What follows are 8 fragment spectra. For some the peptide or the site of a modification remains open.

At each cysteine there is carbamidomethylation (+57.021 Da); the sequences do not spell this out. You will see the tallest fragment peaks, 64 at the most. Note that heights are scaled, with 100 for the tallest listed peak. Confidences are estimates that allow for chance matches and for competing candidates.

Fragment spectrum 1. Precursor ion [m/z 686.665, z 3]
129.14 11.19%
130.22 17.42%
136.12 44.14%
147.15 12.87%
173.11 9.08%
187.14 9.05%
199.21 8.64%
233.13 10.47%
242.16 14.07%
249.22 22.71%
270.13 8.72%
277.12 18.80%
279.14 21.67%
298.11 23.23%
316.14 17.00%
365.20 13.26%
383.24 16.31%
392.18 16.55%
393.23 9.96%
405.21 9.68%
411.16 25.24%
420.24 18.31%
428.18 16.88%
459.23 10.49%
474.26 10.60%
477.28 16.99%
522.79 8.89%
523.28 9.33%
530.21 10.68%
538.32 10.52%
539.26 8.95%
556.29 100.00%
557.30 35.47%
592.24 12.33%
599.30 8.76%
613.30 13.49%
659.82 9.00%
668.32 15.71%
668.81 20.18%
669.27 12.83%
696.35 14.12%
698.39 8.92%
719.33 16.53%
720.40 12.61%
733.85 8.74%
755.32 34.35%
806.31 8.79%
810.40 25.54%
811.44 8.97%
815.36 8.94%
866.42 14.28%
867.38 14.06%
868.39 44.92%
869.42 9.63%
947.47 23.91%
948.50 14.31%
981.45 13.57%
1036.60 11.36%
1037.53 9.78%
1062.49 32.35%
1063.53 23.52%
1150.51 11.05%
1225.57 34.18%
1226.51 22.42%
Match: EGEIYLQYN(deam)HNYLSSVK
Confidence in the match: 0.80
Lower-ranked matches: EGEIYLQYNHN(deam)YLSSVK (prob. 0.15)
Positional isomers that this scan does not fully resolve.
Protein match: Small ribosomal subunit protein uS9 (rpsI, Q110D5) | Position in protein: 39-55 | Protein's organism: Trichodesmium erythraeum | Observed mass: 2056.973 Da
Assignments (top candidate):
129.14 11.19% (?)
130.22 17.42% (?)
136.12 44.14% (immonium Y)
147.15 12.87% (y1)
173.11 9.08% (?)
187.14 9.05% (b2)
199.21 8.64% (?)
233.13 10.47% (?)
242.16 14.07% (?)
249.22 22.71% (?)
270.13 8.72% (?)
277.12 18.80% (?)
279.14 21.67% (?)
298.11 23.23% (b3-H2O)
316.14 17.00% (b3)
365.20 13.26% (?)
383.24 16.31% (?)
392.18 16.55% (?)
393.23 9.96% (?)
405.21 9.68% (?)
411.16 25.24% (b4-H2O)
420.24 18.31% (y4)
428.18 16.88% (?)
459.23 10.49% (?)
474.26 10.60% (y8(2+))
477.28 16.99% (?)
522.79 8.89% (?)
523.28 9.33% (?)
530.21 10.68% (?)
538.32 10.52% (?)
539.26 8.95% (?)
556.29 100.00% (b9(2+))
557.30 35.47% (?)
592.24 12.33% (b5)
599.30 8.76% (?)
613.30 13.49% (y10(2+))
659.82 9.00% (?)
668.32 15.71% (?)
668.81 20.18% (?)
669.27 12.83% (?)
696.35 14.12% (y6)
698.39 8.92% (?)
719.33 16.53% (?)
720.40 12.61% (?)
733.85 8.74% (y12(2+))
755.32 34.35% (?)
806.31 8.79% (?)
810.40 25.54% (y7)
811.44 8.97% (y7 iso1)
815.36 8.94% (y13(2+) or b7-H2O)
866.42 14.28% (?)
867.38 14.06% (?)
868.39 44.92% (?)
869.42 9.63% (?)
947.47 23.91% (y8)
948.50 14.31% (y8 iso1)
981.45 13.57% (?)
1036.60 11.36% (?)
1037.53 9.78% (?)
1062.49 32.35% (y9)
1063.53 23.52% (y9 iso1)
1150.51 11.05% (?)
1225.57 34.18% (y10)
1226.51 22.42% (y10 iso1)

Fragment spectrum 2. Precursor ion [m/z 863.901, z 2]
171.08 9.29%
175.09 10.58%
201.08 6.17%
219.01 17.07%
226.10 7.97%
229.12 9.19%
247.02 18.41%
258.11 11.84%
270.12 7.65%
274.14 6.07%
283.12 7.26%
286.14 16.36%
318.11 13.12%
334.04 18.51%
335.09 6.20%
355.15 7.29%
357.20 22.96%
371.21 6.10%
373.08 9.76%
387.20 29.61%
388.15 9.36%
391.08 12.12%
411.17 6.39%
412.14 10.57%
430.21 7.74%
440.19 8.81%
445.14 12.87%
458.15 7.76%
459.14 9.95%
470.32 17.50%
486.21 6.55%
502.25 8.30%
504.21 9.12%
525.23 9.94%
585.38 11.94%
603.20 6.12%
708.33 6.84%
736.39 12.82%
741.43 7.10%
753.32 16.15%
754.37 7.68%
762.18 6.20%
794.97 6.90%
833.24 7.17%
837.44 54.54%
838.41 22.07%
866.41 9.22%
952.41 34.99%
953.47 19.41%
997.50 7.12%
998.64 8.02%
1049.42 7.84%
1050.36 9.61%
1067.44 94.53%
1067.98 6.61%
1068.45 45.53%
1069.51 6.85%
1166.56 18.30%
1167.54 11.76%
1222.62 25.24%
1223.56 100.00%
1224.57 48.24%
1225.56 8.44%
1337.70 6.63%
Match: GSMDLGVN(deam)DTSFDLVR
Confidence in the match: 0.95
Modifications: deamidation on N8 | Share of listed intensity explained: 55% | Protein match: Nitrogenase molybdenum-iron protein beta chain (nifK, O84930) | Position in protein: 497-512 | Protein's organism: Trichodesmium erythraeum | Observed mass: 1725.787 Da | Order not shown by the fragments: G1-D4, S11-F12
Assignments:
171.08 9.29% (?)
175.09 10.58% (y1)
201.08 6.17% (?)
219.01 17.07% (?)
226.10 7.97% (?)
229.12 9.19% (?)
247.02 18.41% (?)
258.11 11.84% (b3-H2O)
270.12 7.65% (?)
274.14 6.07% (y2)
283.12 7.26% (?)
286.14 16.36% (?)
318.11 13.12% (?)
334.04 18.51% (?)
335.09 6.20% (?)
355.15 7.29% (?)
357.20 22.96% (?)
371.21 6.10% (?)
373.08 9.76% (b4-H2O)
387.20 29.61% (y3)
388.15 9.36% (y3 iso1)
391.08 12.12% (b4)
411.17 6.39% (?)
412.14 10.57% (?)
430.21 7.74% (?)
440.19 8.81% (?)
445.14 12.87% (?)
458.15 7.76% (?)
459.14 9.95% (?)
470.32 17.50% (?)
486.21 6.55% (b5-H2O)
502.25 8.30% (y4)
504.21 9.12% (b5)
525.23 9.94% (y9-H2O(2+))
585.38 11.94% (?)
603.20 6.12% (?)
708.33 6.84% (?)
736.39 12.82% (y6)
741.43 7.10% (?)
753.32 16.15% (?)
754.37 7.68% (?)
762.18 6.20% (?)
794.97 6.90% (?)
833.24 7.17% (?)
837.44 54.54% (y7)
838.41 22.07% (y7 iso1)
866.41 9.22% (?)
952.41 34.99% (y8)
953.47 19.41% (y8 iso1)
997.50 7.12% (?)
998.64 8.02% (?)
1049.42 7.84% (y9-H2O)
1050.36 9.61% (a11 or y9-NH3)
1067.44 94.53% (y9)
1067.98 6.61% (?)
1068.45 45.53% (?)
1069.51 6.85% (?)
1166.56 18.30% (y10)
1167.54 11.76% (y10 iso1)
1222.62 25.24% (?)
1223.56 100.00% (y11)
1224.57 48.24% (y11 iso1)
1225.56 8.44% (?)
1337.70 6.63% (?)

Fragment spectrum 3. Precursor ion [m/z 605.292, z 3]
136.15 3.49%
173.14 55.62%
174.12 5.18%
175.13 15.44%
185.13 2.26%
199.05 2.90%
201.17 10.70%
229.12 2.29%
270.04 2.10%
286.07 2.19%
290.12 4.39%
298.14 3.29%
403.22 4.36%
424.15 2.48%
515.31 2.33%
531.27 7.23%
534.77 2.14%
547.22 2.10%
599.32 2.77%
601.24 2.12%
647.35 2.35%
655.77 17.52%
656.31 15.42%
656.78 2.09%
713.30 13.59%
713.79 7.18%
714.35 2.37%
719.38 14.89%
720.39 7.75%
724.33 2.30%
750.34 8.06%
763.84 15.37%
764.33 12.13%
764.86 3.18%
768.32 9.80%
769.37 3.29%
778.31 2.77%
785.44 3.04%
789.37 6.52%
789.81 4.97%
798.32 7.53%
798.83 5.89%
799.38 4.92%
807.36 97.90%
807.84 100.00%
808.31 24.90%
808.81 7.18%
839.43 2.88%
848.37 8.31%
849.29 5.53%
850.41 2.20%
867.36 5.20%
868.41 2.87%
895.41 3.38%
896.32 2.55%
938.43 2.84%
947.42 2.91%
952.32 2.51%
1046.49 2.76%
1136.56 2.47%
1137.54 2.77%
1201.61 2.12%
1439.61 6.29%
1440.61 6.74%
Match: SLSTDLEVVEGMQIDR, carrying a sodium ion in place of a proton (+21.982 Da) at an undetermined site
Confidence in the match: 0.90
Protein match: Chaperonin GroEL 1 (groEL1, Q119S1) | Position in protein: 180-195 | Protein's organism: Trichodesmium erythraeum | Observed mass: 1812.854 Da
Assignments:
136.15 3.49% (?)
173.14 55.62% (a2)
174.12 5.18% (?)
175.13 15.44% (y1)
185.13 2.26% (?)
199.05 2.90% (?)
201.17 10.70% (b2)
229.12 2.29% (?)
270.04 2.10% (b3-H2O)
286.07 2.19% (?)
290.12 4.39% (y2)
298.14 3.29% (?)
403.22 4.36% (y3)
424.15 2.48% (?)
515.31 2.33% (?)
531.27 7.23% (y4)
534.77 2.14% (?)
547.22 2.10% (?)
599.32 2.77% (?)
601.24 2.12% (?)
647.35 2.35% (?)
655.77 17.52% (y11(2+))
656.31 15.42% (?)
656.78 2.09% (?)
713.30 13.59% (y12(2+))
713.79 7.18% (?)
714.35 2.37% (?)
719.38 14.89% (y6)
720.39 7.75% (y6 iso1)
724.33 2.30% (?)
750.34 8.06% (b7-H2O)
763.84 15.37% (y13(2+))
764.33 12.13% (?)
764.86 3.18% (?)
768.32 9.80% (b7)
769.37 3.29% (b7 iso1)
778.31 2.77% (?)
785.44 3.04% (?)
789.37 6.52% (?)
789.81 4.97% (?)
798.32 7.53% (?)
798.83 5.89% (?)
799.38 4.92% (?)
807.36 97.90% (?)
807.84 100.00% (y14(2+))
808.31 24.90% (?)
808.81 7.18% (?)
839.43 2.88% (?)
848.37 8.31% (y7)
849.29 5.53% (y7 iso1)
850.41 2.20% (?)
867.36 5.20% (b8)
868.41 2.87% (b8 iso1)
895.41 3.38% (?)
896.32 2.55% (?)
938.43 2.84% (?)
947.42 2.91% (y8)
952.32 2.51% (?)
1046.49 2.76% (y9)
1136.56 2.47% (?)
1137.54 2.77% (?)
1201.61 2.12% (?)
1439.61 6.29% (?)
1440.61 6.74% (?)

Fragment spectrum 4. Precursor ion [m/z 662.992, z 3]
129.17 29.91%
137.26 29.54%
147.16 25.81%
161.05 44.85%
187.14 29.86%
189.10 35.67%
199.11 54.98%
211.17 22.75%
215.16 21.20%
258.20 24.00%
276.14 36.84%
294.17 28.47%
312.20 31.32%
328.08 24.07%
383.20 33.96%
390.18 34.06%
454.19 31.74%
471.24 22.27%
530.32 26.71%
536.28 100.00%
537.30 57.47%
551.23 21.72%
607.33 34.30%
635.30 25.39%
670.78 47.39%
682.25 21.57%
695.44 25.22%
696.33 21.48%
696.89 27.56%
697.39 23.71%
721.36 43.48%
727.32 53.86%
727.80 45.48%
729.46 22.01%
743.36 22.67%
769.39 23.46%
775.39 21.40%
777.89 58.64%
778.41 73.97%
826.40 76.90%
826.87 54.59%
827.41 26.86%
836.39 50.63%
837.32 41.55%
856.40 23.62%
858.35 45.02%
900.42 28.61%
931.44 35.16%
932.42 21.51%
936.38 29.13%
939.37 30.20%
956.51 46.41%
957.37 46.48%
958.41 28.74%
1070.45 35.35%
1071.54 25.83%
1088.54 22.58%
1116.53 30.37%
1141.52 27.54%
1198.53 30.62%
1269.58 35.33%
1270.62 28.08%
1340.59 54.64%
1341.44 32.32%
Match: GMFPTIAAQIVDNAPYEK with a sodium ion in place of a proton (+21.982 Da) (unlocalised)
Confidence in the match: 0.90
Protein match: Photosystem II extrinsic protein U (psbU, Q10VH7) | Position in protein: 78-95 | Protein's organism: Trichodesmium erythraeum | Observed mass: 1985.954 Da
Assignments:
129.17 29.91% (y1-H2O)
137.26 29.54% (?)
147.16 25.81% (y1)
161.05 44.85% (a2)
187.14 29.86% (?)
189.10 35.67% (b2)
199.11 54.98% (?)
211.17 22.75% (?)
215.16 21.20% (?)
258.20 24.00% (y2-H2O)
276.14 36.84% (y2)
294.17 28.47% (?)
312.20 31.32% (?)
328.08 24.07% (?)
383.20 33.96% (?)
390.18 34.06% (?)
454.19 31.74% (?)
471.24 22.27% (?)
530.32 26.71% (?)
536.28 100.00% (y4)
537.30 57.47% (?)
551.23 21.72% (?)
607.33 34.30% (y5)
635.30 25.39% (y11(2+))
670.78 47.39% (y12(2+))
682.25 21.57% (?)
695.44 25.22% (?)
696.33 21.48% (?)
696.89 27.56% (?)
697.39 23.71% (?)
721.36 43.48% (y6)
727.32 53.86% (y13(2+))
727.80 45.48% (?)
729.46 22.01% (?)
743.36 22.67% (?)
769.39 23.46% (y14-NH3(2+) or y14-H2O(2+))
775.39 21.40% (?)
777.89 58.64% (y14(2+))
778.41 73.97% (?)
826.40 76.90% (y15(2+))
826.87 54.59% (?)
827.41 26.86% (?)
836.39 50.63% (?)
837.32 41.55% (?)
856.40 23.62% (b16(2+))
858.35 45.02% (y7)
900.42 28.61% (y16(2+) or b9-NH3)
931.44 35.16% (?)
932.42 21.51% (?)
936.38 29.13% (?)
939.37 30.20% (?)
956.51 46.41% (?)
957.37 46.48% (y8)
958.41 28.74% (y8 iso1)
1070.45 35.35% (y9)
1071.54 25.83% (y9 iso1)
1088.54 22.58% (?)
1116.53 30.37% (?)
1141.52 27.54% (?)
1198.53 30.62% (y10)
1269.58 35.33% (y11)
1270.62 28.08% (y11 iso1)
1340.59 54.64% (y12)
1341.44 32.32% (y12 iso1)

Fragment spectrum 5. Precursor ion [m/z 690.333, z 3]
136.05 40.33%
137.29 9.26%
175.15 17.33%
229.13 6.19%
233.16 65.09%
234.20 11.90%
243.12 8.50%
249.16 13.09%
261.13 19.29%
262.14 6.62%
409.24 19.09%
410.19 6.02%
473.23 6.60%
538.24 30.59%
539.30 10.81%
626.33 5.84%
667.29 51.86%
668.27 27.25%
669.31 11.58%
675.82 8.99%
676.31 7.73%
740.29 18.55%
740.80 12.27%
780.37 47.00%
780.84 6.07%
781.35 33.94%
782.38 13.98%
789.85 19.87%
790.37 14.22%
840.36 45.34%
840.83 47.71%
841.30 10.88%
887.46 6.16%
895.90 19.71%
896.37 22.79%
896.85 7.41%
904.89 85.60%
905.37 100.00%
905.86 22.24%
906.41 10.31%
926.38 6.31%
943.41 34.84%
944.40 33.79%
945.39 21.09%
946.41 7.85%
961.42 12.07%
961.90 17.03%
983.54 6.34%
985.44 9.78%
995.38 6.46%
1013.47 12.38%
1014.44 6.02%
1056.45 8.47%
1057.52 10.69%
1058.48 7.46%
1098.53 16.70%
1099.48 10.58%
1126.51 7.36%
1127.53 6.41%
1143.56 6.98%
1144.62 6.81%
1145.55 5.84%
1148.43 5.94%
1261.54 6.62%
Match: FLETVENASIYLEEYAR with a sodium ion in place of a proton (+21.982 Da) (unlocalised)
Confidence in the match: 0.90
Protein match: Ferritin and Dps (Tery_2787, Q110V6) | Position in protein: 110-126 | Protein's organism: Trichodesmium erythraeum | Observed mass: 2067.977 Da
Assignments:
136.05 40.33% (immonium Y)
137.29 9.26% (?)
175.15 17.33% (y1)
229.13 6.19% (y2-NH3)
233.16 65.09% (a2)
234.20 11.90% (?)
243.12 8.50% (b2-H2O)
249.16 13.09% (?)
261.13 19.29% (b2)
262.14 6.62% (?)
409.24 19.09% (y3)
410.19 6.02% (y3 iso1)
473.23 6.60% (b4-H2O)
538.24 30.59% (y4)
539.30 10.81% (y4 iso1)
626.33 5.84% (?)
667.29 51.86% (y5)
668.27 27.25% (y5 iso1)
669.31 11.58% (?)
675.82 8.99% (?)
676.31 7.73% (?)
740.29 18.55% (y12(2+))
740.80 12.27% (?)
780.37 47.00% (y6)
780.84 6.07% (y13-H2O(2+))
781.35 33.94% (?)
782.38 13.98% (?)
789.85 19.87% (y13(2+))
790.37 14.22% (?)
840.36 45.34% (?)
840.83 47.71% (y14(2+))
841.30 10.88% (?)
887.46 6.16% (?)
895.90 19.71% (y15-H2O(2+))
896.37 22.79% (?)
896.85 7.41% (?)
904.89 85.60% (?)
905.37 100.00% (y15(2+))
905.86 22.24% (?)
906.41 10.31% (?)
926.38 6.31% (?)
943.41 34.84% (y7)
944.40 33.79% (?)
945.39 21.09% (?)
946.41 7.85% (?)
961.42 12.07% (?)
961.90 17.03% (y16(2+))
983.54 6.34% (?)
985.44 9.78% (?)
995.38 6.46% (b9-H2O)
1013.47 12.38% (b9)
1014.44 6.02% (b9 iso1)
1056.45 8.47% (y8)
1057.52 10.69% (?)
1058.48 7.46% (?)
1098.53 16.70% (?)
1099.48 10.58% (?)
1126.51 7.36% (b10)
1127.53 6.41% (b10 iso1)
1143.56 6.98% (y9)
1144.62 6.81% (?)
1145.55 5.84% (?)
1148.43 5.94% (?)
1261.54 6.62% (?)

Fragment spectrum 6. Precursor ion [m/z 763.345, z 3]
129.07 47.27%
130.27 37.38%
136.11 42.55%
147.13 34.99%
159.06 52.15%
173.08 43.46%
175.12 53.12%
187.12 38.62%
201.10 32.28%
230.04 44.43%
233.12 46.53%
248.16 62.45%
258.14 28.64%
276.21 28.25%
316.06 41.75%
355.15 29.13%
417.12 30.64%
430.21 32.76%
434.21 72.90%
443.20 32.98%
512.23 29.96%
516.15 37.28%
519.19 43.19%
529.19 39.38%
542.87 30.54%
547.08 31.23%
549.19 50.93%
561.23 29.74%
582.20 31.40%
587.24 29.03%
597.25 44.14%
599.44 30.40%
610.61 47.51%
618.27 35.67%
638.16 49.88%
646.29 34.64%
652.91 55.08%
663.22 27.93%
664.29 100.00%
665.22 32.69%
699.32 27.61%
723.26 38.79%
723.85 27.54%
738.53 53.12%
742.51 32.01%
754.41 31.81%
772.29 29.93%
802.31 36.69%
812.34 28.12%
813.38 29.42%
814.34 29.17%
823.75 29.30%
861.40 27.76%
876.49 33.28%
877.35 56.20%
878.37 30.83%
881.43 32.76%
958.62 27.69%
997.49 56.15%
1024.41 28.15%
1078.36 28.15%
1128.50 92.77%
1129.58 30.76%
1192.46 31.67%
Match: AMFNDGVLTFPAM(ox)NVN(deam)DADTK
Confidence in the match: 0.65
Lower-ranked matches: AMFNDGVLTFPAM(ox)N(deam)VNDADTK (prob. 0.20)
Positional isomers that this scan does not fully resolve.
Protein match: Adenosylhomocysteinase (ahcY, Q111K6) | Position in protein: 167-187 | Protein's organism: Trichodesmium erythraeum | Observed mass: 2287.013 Da
Assignments (top candidate):
129.07 47.27% (y1-H2O)
130.27 37.38% (?)
136.11 42.55% (?)
147.13 34.99% (y1)
159.06 52.15% (?)
173.08 43.46% (?)
175.12 53.12% (a2)
187.12 38.62% (?)
201.10 32.28% (?)
230.04 44.43% (?)
233.12 46.53% (?)
248.16 62.45% (y2)
258.14 28.64% (?)
276.21 28.25% (?)
316.06 41.75% (?)
355.15 29.13% (?)
417.12 30.64% (?)
430.21 32.76% (?)
434.21 72.90% (y4)
443.20 32.98% (?)
512.23 29.96% (?)
516.15 37.28% (?)
519.19 43.19% (?)
529.19 39.38% (?)
542.87 30.54% (?)
547.08 31.23% (?)
549.19 50.93% (y5)
561.23 29.74% (b5-H2O)
582.20 31.40% (?)
587.24 29.03% (?)
597.25 44.14% (b11(2+) or y11(2+))
599.44 30.40% (?)
610.61 47.51% (?)
618.27 35.67% (b6-H2O)
638.16 49.88% (?)
646.29 34.64% (?)
652.91 55.08% (?)
663.22 27.93% (?)
664.29 100.00% (y6)
665.22 32.69% (y6 iso1)
699.32 27.61% (?)
723.26 38.79% (?)
723.85 27.54% (?)
738.53 53.12% (?)
742.51 32.01% (?)
754.41 31.81% (?)
772.29 29.93% (?)
802.31 36.69% (?)
812.34 28.12% (?)
813.38 29.42% (b15(2+))
814.34 29.17% (?)
823.75 29.30% (?)
861.40 27.76% (b16-H2O(2+))
876.49 33.28% (?)
877.35 56.20% (y8)
878.37 30.83% (y8 iso1)
881.43 32.76% (?)
958.62 27.69% (?)
997.49 56.15% (?)
1024.41 28.15% (y9)
1078.36 28.15% (y10-NH3 or b10-H2O)
1128.50 92.77% (?)
1129.58 30.76% (?)
1192.46 31.67% (y11)

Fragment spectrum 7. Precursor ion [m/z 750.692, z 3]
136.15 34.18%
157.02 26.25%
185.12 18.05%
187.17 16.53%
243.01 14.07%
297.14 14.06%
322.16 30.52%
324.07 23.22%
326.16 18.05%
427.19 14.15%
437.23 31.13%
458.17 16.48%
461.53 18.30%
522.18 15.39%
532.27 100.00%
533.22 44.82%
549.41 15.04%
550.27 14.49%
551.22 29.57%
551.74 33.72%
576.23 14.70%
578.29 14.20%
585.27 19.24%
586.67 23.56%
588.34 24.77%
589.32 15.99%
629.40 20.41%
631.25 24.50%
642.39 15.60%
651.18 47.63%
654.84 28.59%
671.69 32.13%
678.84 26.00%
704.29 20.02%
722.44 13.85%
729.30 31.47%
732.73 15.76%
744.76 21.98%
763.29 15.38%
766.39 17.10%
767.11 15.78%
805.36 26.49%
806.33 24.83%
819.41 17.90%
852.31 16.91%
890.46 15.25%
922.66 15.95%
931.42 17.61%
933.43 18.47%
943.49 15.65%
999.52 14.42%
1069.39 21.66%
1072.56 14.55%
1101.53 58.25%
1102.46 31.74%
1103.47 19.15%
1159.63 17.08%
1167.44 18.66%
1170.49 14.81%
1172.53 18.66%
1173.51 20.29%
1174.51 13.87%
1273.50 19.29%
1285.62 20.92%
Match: AIENTCYIIAPAQTGN(deam)HYGR
Confidence in the match: 0.90
Modifications: deamidation on N16 | Share of listed intensity explained: 35% | Protein match: Nitrilase/cyanide hydratase and apolipoprotein N-acyltransferase (Tery_1632, Q115B6) | Position in protein: 199-218 | Protein's organism: Trichodesmium erythraeum | Observed mass: 2249.054 Da | Order not shown by the fragments: A1-I2, E3-Y7, P11-A12, G15-N16, H17-R20
Assignments:
136.15 34.18% (immonium Y)
157.02 26.25% (y1-H2O or a2)
185.12 18.05% (b2)
187.17 16.53% (?)
243.01 14.07% (?)
297.14 14.06% (?)
322.16 30.52% (?)
324.07 23.22% (?)
326.16 18.05% (?)
427.19 14.15% (?)
437.23 31.13% (?)
458.17 16.48% (?)
461.53 18.30% (?)
522.18 15.39% (?)
532.27 100.00% (y4)
533.22 44.82% (y4 iso1)
549.41 15.04% (?)
550.27 14.49% (?)
551.22 29.57% (?)
551.74 33.72% (y10(2+))
576.23 14.70% (?)
578.29 14.20% (?)
585.27 19.24% (?)
586.67 23.56% (y11(2+))
588.34 24.77% (?)
589.32 15.99% (?)
629.40 20.41% (?)
631.25 24.50% (?)
642.39 15.60% (?)
651.18 47.63% (?)
654.84 28.59% (?)
671.69 32.13% (?)
678.84 26.00% (?)
704.29 20.02% (y6)
722.44 13.85% (?)
729.30 31.47% (?)
732.73 15.76% (?)
744.76 21.98% (prec-H2O(3+))
763.29 15.38% (?)
766.39 17.10% (?)
767.11 15.78% (?)
805.36 26.49% (y7)
806.33 24.83% (?)
819.41 17.90% (?)
852.31 16.91% (b7)
890.46 15.25% (?)
922.66 15.95% (?)
931.42 17.61% (?)
933.43 18.47% (y8)
943.49 15.65% (?)
999.52 14.42% (?)
1069.39 21.66% (?)
1072.56 14.55% (?)
1101.53 58.25% (y10)
1102.46 31.74% (y10 iso1)
1103.47 19.15% (?)
1159.63 17.08% (?)
1167.44 18.66% (?)
1170.49 14.81% (?)
1172.53 18.66% (y11)
1173.51 20.29% (?)
1174.51 13.87% (?)
1273.50 19.29% (?)
1285.62 20.92% (y12)

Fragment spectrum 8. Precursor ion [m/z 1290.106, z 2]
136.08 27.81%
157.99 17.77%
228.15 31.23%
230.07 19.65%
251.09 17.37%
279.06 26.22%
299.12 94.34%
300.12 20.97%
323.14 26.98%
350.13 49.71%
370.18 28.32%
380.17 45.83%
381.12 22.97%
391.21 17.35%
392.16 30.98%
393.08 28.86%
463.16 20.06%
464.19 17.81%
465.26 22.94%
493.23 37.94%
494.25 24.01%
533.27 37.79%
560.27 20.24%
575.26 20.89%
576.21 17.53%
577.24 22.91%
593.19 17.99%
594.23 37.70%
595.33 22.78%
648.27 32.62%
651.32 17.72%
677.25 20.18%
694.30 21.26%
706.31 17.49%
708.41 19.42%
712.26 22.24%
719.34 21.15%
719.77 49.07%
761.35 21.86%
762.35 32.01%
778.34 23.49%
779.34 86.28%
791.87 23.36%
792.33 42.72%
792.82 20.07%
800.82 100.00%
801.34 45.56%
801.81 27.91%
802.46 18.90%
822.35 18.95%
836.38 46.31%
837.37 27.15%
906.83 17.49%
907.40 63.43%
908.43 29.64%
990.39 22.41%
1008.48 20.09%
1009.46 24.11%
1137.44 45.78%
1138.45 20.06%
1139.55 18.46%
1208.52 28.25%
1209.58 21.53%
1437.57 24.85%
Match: ANHGITGQGATEANN(deam)YIDYAINALS
Confidence in the match: 0.50
Lower-ranked matches: ANHGITGQGATEAN(deam)NYIDYAINALS (prob. 0.45)
Positional isomers that this scan does not fully resolve.
Protein match: Phycocyanin, alpha subunit (Tery_5048, Q10UW8) | Position in protein: 138-162 | Protein's organism: Trichodesmium erythraeum | Observed mass: 2578.197 Da
Assignments (top candidate):
136.08 27.81% (immonium Y)
157.99 17.77% (a2)
228.15 31.23% (?)
230.07 19.65% (?)
251.09 17.37% (?)
279.06 26.22% (?)
299.12 94.34% (?)
300.12 20.97% (?)
323.14 26.98% (b3)
350.13 49.71% (?)
370.18 28.32% (?)
380.17 45.83% (b4)
381.12 22.97% (?)
391.21 17.35% (?)
392.16 30.98% (?)
393.08 28.86% (?)
463.16 20.06% (?)
464.19 17.81% (?)
465.26 22.94% (a5)
493.23 37.94% (b5)
494.25 24.01% (?)
533.27 37.79% (?)
560.27 20.24% (?)
575.26 20.89% (?)
576.21 17.53% (?)
577.24 22.91% (b6-NH3)
593.19 17.99% (?)
594.23 37.70% (b6)
595.33 22.78% (?)
648.27 32.62% (?)
651.32 17.72% (b7)
677.25 20.18% (?)
694.30 21.26% (?)
706.31 17.49% (?)
708.41 19.42% (?)
712.26 22.24% (?)
719.34 21.15% (?)
719.77 49.07% (b15(2+))
761.35 21.86% (b8-H2O)
762.35 32.01% (b8-NH3)
778.34 23.49% (?)
779.34 86.28% (b8)
791.87 23.36% (?)
792.33 42.72% (?)
792.82 20.07% (?)
800.82 100.00% (b16(2+))
801.34 45.56% (?)
801.81 27.91% (?)
802.46 18.90% (?)
822.35 18.95% (?)
836.38 46.31% (b9)
837.37 27.15% (b9 iso1)
906.83 17.49% (?)
907.40 63.43% (b10)
908.43 29.64% (b10 iso1)
990.39 22.41% (b11-H2O)
1008.48 20.09% (b11)
1009.46 24.11% (?)
1137.44 45.78% (b12)
1138.45 20.06% (b12 iso1)
1139.55 18.46% (?)
1208.52 28.25% (b13)
1209.58 21.53% (b13 iso1)
1437.57 24.85% (b15)

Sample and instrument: The biological material was derived from Trichodesmium erythraeum IMS101. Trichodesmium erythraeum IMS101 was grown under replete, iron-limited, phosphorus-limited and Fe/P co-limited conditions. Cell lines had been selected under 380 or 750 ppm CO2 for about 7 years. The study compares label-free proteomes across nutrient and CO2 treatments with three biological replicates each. Sample details: strain: IMS101. Cleaved with trypsin. Tandem mass spectra were obtained on Orbitrap Fusion. Expect fragment mass errors of up to 0.5 m/z.